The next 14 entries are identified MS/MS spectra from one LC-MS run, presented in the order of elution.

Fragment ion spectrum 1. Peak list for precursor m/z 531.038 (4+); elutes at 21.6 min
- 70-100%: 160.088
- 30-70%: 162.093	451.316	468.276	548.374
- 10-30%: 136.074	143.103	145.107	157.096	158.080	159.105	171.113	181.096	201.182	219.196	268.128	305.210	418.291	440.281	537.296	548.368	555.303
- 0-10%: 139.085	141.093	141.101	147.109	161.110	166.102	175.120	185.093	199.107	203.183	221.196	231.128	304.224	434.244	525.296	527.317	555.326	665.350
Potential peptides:
1. (+304.21)-YSPTSPTYSPTSPK(+304.21), probability 90%
Modifications: an iTRAQ 8-plex tag on the N-terminus and an iTRAQ 8-plex tag on K14; Theoretical neutral mass: 2120.1251 Da; Bond coverage: 4 of 13
Annotated peaks: {"136.074": "immonium Y", "305.210": "whole tag", "440.281": "a(1)", "451.316": "y(1)", "468.276": "b(1)", "527.317": "a(2)", "537.296": "b(2)-H2O", "548.374": "y(2)", "555.303": "b(2)"}

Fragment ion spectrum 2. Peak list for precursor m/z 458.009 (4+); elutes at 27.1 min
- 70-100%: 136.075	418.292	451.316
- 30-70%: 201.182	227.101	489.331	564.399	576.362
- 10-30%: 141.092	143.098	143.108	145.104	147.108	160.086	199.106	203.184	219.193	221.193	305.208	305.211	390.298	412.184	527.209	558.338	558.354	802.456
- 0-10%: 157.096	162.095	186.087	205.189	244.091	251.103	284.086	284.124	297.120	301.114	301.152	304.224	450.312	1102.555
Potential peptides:
1. (+304.21)-IASPEGQDYLK(+304.21), probability 99%
Modifications: an iTRAQ 8-plex tag on the N-terminus and an iTRAQ 8-plex tag on K11; Theoretical neutral mass: 1828.0192 Da; Bond coverage: 7 of 10
Annotated peaks: {"136.075": "immonium Y", "186.087": "int. GQ", "199.106": "int. PE-CO", "227.101": "int. PE", "244.091": "int. QD", "284.124": "int. PEG", "301.114": "int. GQD", "305.211": "whole tag", "390.298": "a(1)", "418.292": "b(1)", "451.316": "y(1)", "489.331": "b(2)", "527.209": "int. PEGQD", "558.354": "b(3)-H2O", "564.399": "y(2)", "576.362": "b(3)", "802.456": "b(5)", "1102.555": "b(8)"}

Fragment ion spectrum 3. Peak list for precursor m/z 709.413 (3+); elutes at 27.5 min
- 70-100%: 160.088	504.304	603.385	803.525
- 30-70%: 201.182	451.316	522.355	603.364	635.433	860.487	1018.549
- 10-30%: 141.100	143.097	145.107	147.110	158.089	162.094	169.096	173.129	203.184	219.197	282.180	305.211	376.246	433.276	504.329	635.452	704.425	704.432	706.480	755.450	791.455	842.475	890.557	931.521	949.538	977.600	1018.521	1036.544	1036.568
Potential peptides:
1. (+304.21)-AGAVTSSASLSSPALAK(+304.21), probability 99%
Modifications: an iTRAQ 8-plex tag on the N-terminus and an iTRAQ 8-plex tag on K17; Theoretical neutral mass: 2125.2204 Da; Bond coverage: 15 of 16
Annotated peaks: {"169.096": "int. PA", "282.180": "int. PAL", "305.211": "whole tag", "376.246": "b(1)", "433.276": "b(2)", "451.316": "y(1)", "504.304": "b(3)", "522.355": "y(2)", "603.385": "b(4)", "635.433": "y(3)", "704.425": "b(5)", "706.480": "y(4)", "791.455": "b(6)", "803.525": "y(5)", "860.487": "b(7)-H2O", "890.557": "y(6)", "931.521": "b(8)-H2O", "949.538": "b(8)", "977.600": "y(7)", "1018.549": "b(9)-H2O", "1036.568": "b(9)"}

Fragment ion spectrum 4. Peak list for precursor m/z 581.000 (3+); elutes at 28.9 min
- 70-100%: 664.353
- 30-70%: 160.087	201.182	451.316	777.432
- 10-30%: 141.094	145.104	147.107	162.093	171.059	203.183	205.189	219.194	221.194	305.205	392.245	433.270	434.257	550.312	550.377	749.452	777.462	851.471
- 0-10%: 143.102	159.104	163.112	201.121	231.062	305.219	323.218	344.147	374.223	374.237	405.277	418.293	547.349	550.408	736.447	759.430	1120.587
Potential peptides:
1. (+304.21)-STGNLLDDAVK(+304.21), probability 99%
Modifications: an iTRAQ 8-plex tag on the N-terminus and an iTRAQ 8-plex tag on K11; Theoretical neutral mass: 1739.9879 Da; Bond coverage: 9 of 10
Annotated peaks: {"231.062": "int. DD", "392.245": "b(1)", "451.316": "y(1)", "550.312": "b(3)", "550.377": "y(2)", "664.353": "b(4)", "736.447": "y(4)", "759.430": "b(5)-H2O", "777.432": "b(5)", "851.471": "y(5)", "1120.587": "b(8)"}

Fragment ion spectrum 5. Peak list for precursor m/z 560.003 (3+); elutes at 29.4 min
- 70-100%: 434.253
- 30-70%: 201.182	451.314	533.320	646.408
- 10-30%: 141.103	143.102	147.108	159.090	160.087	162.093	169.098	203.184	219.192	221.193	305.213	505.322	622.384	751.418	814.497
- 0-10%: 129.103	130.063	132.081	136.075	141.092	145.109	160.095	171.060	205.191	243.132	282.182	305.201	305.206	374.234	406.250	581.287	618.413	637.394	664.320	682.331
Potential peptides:
1. (+304.21)-EVLPALEGNK(+304.21), probability 99%
Modifications: an iTRAQ 8-plex tag on the N-terminus and an iTRAQ 8-plex tag on K10; Theoretical neutral mass: 1676.9922 Da; Bond coverage: 7 of 9
Annotated peaks: {"141.103": "int. PA-CO", "169.098": "int. PA", "243.132": "int. LE", "282.182": "int. LPA", "305.213": "whole tag", "434.253": "b(1)", "451.314": "y(1)", "505.322": "a(2)", "533.320": "b(2)", "618.413": "a(3)", "622.384": "y(3)", "646.408": "b(3)", "751.418": "y(4)", "814.497": "b(5)"}

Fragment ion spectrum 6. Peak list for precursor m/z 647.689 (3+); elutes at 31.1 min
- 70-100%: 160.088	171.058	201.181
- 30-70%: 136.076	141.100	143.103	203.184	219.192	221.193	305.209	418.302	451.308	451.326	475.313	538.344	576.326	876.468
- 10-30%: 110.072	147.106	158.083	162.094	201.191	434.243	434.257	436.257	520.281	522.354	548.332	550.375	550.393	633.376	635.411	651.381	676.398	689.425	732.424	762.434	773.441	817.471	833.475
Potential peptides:
1. (+304.21)-AAELQEQLSSEK(+304.21), probability 90%
Modifications: an iTRAQ 8-plex tag on the N-terminus and an iTRAQ 8-plex tag on K12; Theoretical neutral mass: 1940.0676 Da; Bond coverage: 5 of 11
Annotated peaks: {"434.257": "y(5)++", "451.326": "y(1)", "548.332": "a(3)", "576.326": "b(3)", "689.425": "b(4)", "817.471": "b(5)"}

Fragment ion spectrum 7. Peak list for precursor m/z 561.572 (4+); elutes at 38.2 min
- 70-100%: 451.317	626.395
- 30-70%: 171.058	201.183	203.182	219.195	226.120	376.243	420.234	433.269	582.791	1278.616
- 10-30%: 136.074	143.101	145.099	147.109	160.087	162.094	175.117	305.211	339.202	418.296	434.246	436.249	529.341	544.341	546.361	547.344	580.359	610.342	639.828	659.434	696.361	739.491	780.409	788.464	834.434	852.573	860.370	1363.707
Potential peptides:
1. (+304.21)-DSTSRPTDNILIPQLIR, probability 99%
Modifications: an iTRAQ 8-plex tag on the N-terminus; Theoretical neutral mass: 2242.2588 Da; Bond coverage: 8 of 16
Annotated peaks: {"175.117": "y(1)", "305.211": "whole tag", "339.202": "int. IPQ", "420.234": "b(1)", "529.341": "y(4)", "582.791": "b(8)++", "626.395": "y(5)", "696.361": "b(10)++", "739.491": "y(6)", "834.434": "b(5)-NH3", "852.573": "y(7)", "1278.616": "b(9)"}

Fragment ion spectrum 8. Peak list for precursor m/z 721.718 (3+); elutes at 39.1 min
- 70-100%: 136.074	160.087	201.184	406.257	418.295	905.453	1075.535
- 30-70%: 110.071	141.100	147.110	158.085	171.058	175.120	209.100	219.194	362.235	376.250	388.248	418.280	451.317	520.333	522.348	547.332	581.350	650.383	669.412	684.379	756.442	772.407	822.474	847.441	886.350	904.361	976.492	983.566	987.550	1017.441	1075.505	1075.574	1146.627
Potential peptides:
1. (+304.21)-IYSTAFTPMYHAVTTR, probability 90%
Modifications: an iTRAQ 8-plex tag on the N-terminus; Theoretical neutral mass: 2162.1137 Da; Bond coverage: 7 of 15
Annotated peaks: {"110.071": "immonium H", "136.074": "immonium Y", "175.120": "y(1)", "418.295": "b(1)", "581.350": "b(2)", "650.383": "b(3)-H2O", "684.379": "y(6)", "822.474": "b(5)-H2O", "847.441": "y(7)", "987.550": "b(6)", "1075.535": "y(9)"}

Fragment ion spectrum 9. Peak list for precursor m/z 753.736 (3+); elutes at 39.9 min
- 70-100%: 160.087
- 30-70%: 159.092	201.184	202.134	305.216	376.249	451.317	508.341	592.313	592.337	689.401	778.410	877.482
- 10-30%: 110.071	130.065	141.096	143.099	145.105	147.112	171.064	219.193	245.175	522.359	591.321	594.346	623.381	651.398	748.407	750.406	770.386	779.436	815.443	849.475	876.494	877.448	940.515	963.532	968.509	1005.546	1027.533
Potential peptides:
1. (+304.21)-ASEWVQQVSGLM(+15.99)DGK(+304.21), probability 99%
Modifications: an iTRAQ 8-plex tag on the N-terminus, oxidation on M12 and an iTRAQ 8-plex tag on K15; Theoretical neutral mass: 2258.1826 Da; Bond coverage: 9 of 14
Annotated peaks: {"159.092": "immonium W", "305.216": "whole tag", "376.249": "b(1)", "451.317": "y(1)", "508.341": "y(2)", "592.313": "b(3)", "778.410": "b(4)", "849.475": "a(5)", "877.482": "b(5)", "940.515": "y(6)", "1005.546": "b(6)", "1027.533": "y(7)"}

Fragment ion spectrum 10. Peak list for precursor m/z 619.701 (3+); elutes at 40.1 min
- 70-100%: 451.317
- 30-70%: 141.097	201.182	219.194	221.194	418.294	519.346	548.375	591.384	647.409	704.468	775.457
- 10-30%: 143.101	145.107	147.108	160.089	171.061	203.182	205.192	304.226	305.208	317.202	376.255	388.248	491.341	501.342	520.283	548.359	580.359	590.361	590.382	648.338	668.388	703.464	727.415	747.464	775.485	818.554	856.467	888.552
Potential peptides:
1. (+304.21)-LTQQLIEFEK(+304.21), probability 99%
Modifications: an iTRAQ 8-plex tag on the N-terminus and an iTRAQ 8-plex tag on K10; Theoretical neutral mass: 1856.0869 Da; Bond coverage: 9 of 9
Annotated peaks: {"418.294": "b(1)", "451.317": "y(1)", "491.341": "a(2)", "501.342": "b(2)-H2O", "519.346": "b(2)", "580.359": "y(2)", "647.409": "b(3)", "727.415": "y(3)", "747.464": "a(4)", "775.457": "b(4)", "856.467": "y(4)", "888.552": "b(5)"}

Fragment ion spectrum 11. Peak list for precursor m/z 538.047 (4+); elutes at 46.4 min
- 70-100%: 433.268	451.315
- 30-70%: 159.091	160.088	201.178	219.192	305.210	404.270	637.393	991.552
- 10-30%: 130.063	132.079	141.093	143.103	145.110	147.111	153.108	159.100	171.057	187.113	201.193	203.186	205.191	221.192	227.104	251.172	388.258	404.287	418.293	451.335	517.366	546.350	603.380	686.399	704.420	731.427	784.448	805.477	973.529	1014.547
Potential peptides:
1. (+304.21)-QIGTFASVEQFWK(+304.21), probability 99%
Modifications: an iTRAQ 8-plex tag on the N-terminus and an iTRAQ 8-plex tag on K13; Theoretical neutral mass: 2148.1829 Da; Bond coverage: 5 of 12
Annotated peaks: {"159.091": "immonium W", "305.210": "whole tag", "433.268": "b(1)", "451.315": "y(1)", "546.350": "b(2)", "637.393": "y(2)", "704.420": "b(4)", "991.552": "b(7)-H2O"}

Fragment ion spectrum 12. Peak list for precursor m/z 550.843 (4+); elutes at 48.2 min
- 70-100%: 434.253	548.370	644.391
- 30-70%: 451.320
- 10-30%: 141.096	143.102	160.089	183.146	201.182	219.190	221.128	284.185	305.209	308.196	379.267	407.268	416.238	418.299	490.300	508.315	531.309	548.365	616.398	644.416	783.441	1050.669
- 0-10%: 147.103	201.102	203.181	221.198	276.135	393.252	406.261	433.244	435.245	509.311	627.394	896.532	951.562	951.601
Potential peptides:
1. (+304.21)-EPLPPIVTFQLIPK(+304.21), probability 90%
Modifications: an iTRAQ 8-plex tag on the N-terminus and an iTRAQ 8-plex tag on K14; Theoretical neutral mass: 2199.3492 Da; Bond coverage: 6 of 13
Annotated peaks: {"276.135": "int. FQ", "308.196": "int. PLP", "379.267": "y(4)-NH3++", "406.261": "a(1)", "407.268": "int. PPIV", "434.253": "b(1)", "451.320": "y(1)", "508.315": "int. PPIVT", "531.309": "b(2)", "548.370": "y(2)", "616.398": "a(3)", "644.391": "b(3)", "644.416": "y(3)-NH3", "1050.669": "b(7)"}

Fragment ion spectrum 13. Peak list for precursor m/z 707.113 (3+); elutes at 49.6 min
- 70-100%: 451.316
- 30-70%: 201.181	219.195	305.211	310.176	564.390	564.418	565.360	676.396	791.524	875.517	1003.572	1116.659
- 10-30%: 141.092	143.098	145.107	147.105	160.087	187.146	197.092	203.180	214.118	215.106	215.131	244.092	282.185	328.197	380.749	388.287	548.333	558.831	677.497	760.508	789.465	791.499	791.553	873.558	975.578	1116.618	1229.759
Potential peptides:
1. (+42.01)-ATLK(+304.21)DQLIVNLLK(+304.21), probability 99%
Modifications: acetylation on the N-terminus, an iTRAQ 8-plex tag on K4 and an iTRAQ 8-plex tag on K13; Theoretical neutral mass: 2118.3237 Da; Bond coverage: 9 of 12
Annotated peaks: {"197.092": "b(2)-H2O", "214.118": "int. VN", "215.106": "b(2)", "244.092": "int. DQ", "305.211": "whole tag", "310.176": "b(3)-H2O", "380.749": "b(4)++", "451.316": "y(1)", "548.333": "int. K(+304.21)D", "558.831": "b(7)++", "676.396": "int. K(+304.21)DQ", "677.497": "y(3)", "791.524": "y(4)", "873.558": "y(5)-NH3", "875.517": "b(5)", "975.578": "a(6)", "1003.572": "b(6)", "1116.659": "b(7)", "1229.759": "b(8)"}

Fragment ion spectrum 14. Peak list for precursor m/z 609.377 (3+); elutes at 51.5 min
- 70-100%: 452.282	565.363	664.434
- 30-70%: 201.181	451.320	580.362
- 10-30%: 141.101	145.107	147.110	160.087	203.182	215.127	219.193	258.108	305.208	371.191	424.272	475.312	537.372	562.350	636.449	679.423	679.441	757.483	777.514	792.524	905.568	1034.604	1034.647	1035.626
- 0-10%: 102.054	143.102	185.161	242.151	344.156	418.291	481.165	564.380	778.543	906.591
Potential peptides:
1. (+304.21)-FIVLQELVEK(+304.21), probability 99%
Modifications: an iTRAQ 8-plex tag on the N-terminus and an iTRAQ 8-plex tag on K10; Theoretical neutral mass: 1825.1174 Da; Bond coverage: 9 of 9
Annotated peaks: {"102.054": "immonium E", "242.151": "int. LQ", "258.108": "int. QE", "371.191": "int. LQE", "451.320": "y(1)", "452.282": "b(1)", "537.372": "a(2)", "562.350": "y(2)-H2O", "565.363": "b(2)", "580.362": "y(2)", "636.449": "a(3)", "664.434": "b(3)", "679.423": "y(3)", "777.514": "b(4)", "792.524": "y(4)", "905.568": "b(5)", "1034.604": "b(6)"}

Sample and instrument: The analysed material came from Mus musculus. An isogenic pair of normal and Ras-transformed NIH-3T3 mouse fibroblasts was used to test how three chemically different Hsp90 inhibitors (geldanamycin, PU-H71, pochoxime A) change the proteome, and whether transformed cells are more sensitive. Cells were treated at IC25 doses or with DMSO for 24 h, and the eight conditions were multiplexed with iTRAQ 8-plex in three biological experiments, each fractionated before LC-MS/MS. Sample details: material: cultured fibroblast cells; time: 24 h treatment; medium: DMEM with 10% fetal bovine serum; mixed in run: normal NIH-3T3 and Ras-transformed NIH-3T3 cells treated with vehicle (DMSO), geldanamycin, PU-H71 or pochoxime A. Protease for the digest: trypsin. The mass spectrometer was TripleTOF 5600.